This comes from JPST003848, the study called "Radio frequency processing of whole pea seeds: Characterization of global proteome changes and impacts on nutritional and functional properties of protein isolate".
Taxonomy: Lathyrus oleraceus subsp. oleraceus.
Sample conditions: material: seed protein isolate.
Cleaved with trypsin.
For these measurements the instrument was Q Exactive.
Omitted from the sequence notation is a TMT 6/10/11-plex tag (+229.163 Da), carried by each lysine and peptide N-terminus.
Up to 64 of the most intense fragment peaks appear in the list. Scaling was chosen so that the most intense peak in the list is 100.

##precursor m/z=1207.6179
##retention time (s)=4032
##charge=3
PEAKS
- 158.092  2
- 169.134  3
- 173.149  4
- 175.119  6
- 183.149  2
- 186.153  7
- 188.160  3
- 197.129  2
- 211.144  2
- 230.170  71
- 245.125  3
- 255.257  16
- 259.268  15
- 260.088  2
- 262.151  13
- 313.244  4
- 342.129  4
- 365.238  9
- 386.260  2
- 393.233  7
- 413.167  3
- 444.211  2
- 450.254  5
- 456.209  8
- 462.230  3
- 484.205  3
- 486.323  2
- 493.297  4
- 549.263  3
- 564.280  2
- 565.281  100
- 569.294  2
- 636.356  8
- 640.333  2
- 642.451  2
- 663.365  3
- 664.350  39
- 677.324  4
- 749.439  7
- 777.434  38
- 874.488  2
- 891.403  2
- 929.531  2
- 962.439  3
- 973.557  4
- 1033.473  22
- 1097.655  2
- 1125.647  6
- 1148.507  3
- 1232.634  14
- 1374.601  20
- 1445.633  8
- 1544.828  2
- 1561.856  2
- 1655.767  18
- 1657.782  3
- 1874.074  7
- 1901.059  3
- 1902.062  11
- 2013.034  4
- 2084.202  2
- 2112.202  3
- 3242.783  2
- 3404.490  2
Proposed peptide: YGDVLPVSGDLAQKPIAPEDAAM[+15.9949]MQSAESR
Est. probability: 55%
Could also be: YGDVLPVSGDLAQKPIAPEDAAMM[+15.9949]QSAESR, 45%
Neutral mass: 3619.832 Da
Identified fragments (best match): 158.09 -> y1-NH3+, 169.13 -> int. PV-CO, 175.12 -> y1+, 183.15 -> int. LP-CO, 197.13 -> int. PV, 211.14 -> int. LP, 230.17 -> intact tag, 245.13 -> y2-NH3+, 260.09 -> int. SGD, 262.15 -> y2+, 342.13 -> int. PED, 365.24 -> a1+, 393.23 -> b1+, 413.17 -> int. APED, 450.25 -> b2+, 456.21 -> int. PVSGD, 462.23 -> y4+, 484.21 -> int. PEDAA, 486.32 -> int. QK, 549.26 -> y5+, 565.28 -> b3+, 569.29 -> int. PVSGDL, 636.36 -> a4+, 664.35 -> b4+, 677.32 -> y6+, 749.44 -> a5+, 777.43 -> b5+, 874.49 -> b6+, 891.40 -> y8-CH4SO+, 962.44 -> y9-CH4SO+, 973.56 -> b7+, 1033.47 -> y10-CH4SO+, 1148.51 -> y11-CH4SO+, 1232.63 -> b10+, 1374.60 -> y13-CH4SO+, 1445.63 -> y14-CH4SO+, 1544.83 -> b13+, 1655.77 -> y16-CH4SO+, 1874.07 -> a14+, 1902.06 -> b14+, 2013.03 -> y17-CH4SO+, 2084.20 -> a16+, 2112.20 -> b16+